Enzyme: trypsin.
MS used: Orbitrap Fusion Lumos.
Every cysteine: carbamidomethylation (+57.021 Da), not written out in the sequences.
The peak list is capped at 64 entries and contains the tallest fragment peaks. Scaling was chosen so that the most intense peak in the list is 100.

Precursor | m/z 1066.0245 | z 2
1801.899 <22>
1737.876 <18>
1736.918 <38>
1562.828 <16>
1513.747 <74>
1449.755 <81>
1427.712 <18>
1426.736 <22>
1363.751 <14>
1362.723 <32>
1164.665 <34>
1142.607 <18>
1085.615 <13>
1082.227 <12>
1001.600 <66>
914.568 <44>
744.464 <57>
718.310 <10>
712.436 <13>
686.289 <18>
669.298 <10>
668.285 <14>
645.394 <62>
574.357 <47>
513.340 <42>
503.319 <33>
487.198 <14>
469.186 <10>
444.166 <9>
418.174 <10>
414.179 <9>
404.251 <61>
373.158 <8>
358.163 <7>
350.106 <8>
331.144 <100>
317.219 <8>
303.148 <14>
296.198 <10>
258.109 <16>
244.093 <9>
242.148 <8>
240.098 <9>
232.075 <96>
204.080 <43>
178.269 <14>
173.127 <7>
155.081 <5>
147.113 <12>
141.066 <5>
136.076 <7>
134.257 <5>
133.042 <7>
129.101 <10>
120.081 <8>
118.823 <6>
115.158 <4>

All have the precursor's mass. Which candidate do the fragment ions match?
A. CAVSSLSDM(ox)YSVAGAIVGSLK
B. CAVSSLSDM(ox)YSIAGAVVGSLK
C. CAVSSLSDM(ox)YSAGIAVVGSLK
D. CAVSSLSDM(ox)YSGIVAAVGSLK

D - CAVSSLSDM(ox)YSGIVAAVGSLK. Totals of matched b and y ions: 12 for A, 11 for B, 11 for C and 14 for D.

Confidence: confident, 99%
Identified fragments: 331.144 (b(3)+), 232.075 (b(2)+), 1449.755 (y(15)-CH4SO+), 1513.747 (y(15)+), 1001.600 (y(11)+), 645.394 (y(7)+), 404.251 (y(4)+), 744.464 (y(8)+), 574.357 (y(6)+), 914.568 (y(10)+), 204.080 (a(2)+), 1736.918 (y(18)-CH4SO+), 1164.665 (y(12)+), 503.319 (y(5)+), 1362.723 (y(14)-CH4SO+), 1426.736 (y(14)+), 303.148 (a(3)+), 487.198 (b(5)-H2O+), 147.113 (y(1)+), 418.174 (b(4)+), 129.101 (y(1)-H2O+), 242.148 (int VAA), 136.076 (immonium Y), 133.042 (a(1)+)